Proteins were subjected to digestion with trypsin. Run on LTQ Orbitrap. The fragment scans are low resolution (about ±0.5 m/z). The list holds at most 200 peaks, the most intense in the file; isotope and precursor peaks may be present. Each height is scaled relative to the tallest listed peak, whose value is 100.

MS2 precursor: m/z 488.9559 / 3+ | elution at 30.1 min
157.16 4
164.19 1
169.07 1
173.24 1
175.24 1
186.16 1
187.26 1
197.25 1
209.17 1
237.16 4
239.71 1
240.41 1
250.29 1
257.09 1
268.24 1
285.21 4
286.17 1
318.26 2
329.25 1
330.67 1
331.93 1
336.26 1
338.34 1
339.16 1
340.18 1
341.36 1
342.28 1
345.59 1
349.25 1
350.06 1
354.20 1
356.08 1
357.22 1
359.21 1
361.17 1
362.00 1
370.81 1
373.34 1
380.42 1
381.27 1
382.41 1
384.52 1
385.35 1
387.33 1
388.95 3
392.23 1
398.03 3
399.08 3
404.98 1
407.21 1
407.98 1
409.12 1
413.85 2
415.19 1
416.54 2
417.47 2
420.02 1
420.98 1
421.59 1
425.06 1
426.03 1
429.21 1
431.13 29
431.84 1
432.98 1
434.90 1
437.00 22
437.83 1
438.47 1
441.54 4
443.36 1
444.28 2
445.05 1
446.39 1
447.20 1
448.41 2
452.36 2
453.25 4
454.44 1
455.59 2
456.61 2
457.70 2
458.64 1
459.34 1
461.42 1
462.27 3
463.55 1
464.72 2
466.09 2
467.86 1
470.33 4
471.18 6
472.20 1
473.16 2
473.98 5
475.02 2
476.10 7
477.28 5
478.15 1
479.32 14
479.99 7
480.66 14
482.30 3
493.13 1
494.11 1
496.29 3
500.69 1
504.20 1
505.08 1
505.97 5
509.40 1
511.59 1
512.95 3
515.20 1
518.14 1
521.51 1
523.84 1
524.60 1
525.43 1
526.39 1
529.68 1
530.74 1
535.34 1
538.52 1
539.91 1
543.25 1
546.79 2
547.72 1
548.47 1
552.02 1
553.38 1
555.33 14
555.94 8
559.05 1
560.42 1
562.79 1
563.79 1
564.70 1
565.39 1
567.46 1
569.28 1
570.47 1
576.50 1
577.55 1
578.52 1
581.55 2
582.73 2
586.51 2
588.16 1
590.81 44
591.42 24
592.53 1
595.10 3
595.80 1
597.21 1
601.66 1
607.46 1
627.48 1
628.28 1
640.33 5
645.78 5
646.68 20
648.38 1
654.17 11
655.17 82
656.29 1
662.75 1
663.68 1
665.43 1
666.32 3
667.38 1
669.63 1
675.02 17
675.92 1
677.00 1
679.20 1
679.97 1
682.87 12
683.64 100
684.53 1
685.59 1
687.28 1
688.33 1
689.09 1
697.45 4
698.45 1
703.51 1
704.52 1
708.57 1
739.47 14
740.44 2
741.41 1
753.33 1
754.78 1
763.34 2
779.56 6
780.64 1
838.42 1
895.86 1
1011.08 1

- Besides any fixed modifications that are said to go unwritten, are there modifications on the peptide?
  Yes. Present: a heavy SILAC label on K13 and a heavy SILAC label on K15.

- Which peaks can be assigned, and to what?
  157.16  b2
285.21  b3
431.13  y13-H2O 3+
437.00  y13 3+
505.97  y10 2+
512.95  b11 2+
555.33  y11 2+
590.81  y12 2+
640.33  y6
646.68  y13-NH3 2+
655.17  y13 2+
683.64  y14 2+
697.45  y7
698.45  y7 M+1

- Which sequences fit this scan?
  VGQAVDVVGQAGK(+6)PK(+6) - 99%

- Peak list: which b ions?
  b2, b3 and b11.

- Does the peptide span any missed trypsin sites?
  Zero missed sites.

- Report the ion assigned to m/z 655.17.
  The peak at m/z 655.17 belongs to y13 2+, i.e. the last 13 residues (QAVDVVGQAGKPK), charge 2+.